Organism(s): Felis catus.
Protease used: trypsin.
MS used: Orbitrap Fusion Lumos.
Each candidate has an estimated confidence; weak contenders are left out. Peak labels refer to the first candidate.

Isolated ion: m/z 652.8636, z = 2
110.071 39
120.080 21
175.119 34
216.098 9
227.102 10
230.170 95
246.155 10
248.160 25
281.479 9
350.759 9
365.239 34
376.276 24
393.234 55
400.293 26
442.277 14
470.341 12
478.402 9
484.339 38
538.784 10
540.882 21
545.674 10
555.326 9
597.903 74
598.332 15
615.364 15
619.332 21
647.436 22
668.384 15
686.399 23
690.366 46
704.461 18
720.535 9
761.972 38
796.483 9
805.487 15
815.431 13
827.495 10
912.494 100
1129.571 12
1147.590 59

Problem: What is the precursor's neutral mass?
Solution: From (m/z − 1.00728) × 2 we get 1303.713 Da.

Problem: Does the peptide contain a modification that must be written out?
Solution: Yes, it is modified: a TMT 6/10/11-plex tag on the N-terminus.

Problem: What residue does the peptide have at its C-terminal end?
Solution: R = arginine.

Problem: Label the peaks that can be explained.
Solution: 175.119 y1 | 615.364 y5 | 686.399 y6 | 912.494 y8 | 393.234 b1 | 619.332 b3 | 690.366 b4 | 598.332 y5-NH3 | 365.239 a1 | 120.080 imm. F | 230.170 tag ion

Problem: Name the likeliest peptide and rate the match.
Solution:
#1 [+229.1629]-YPEAPPFVR, probability 0.99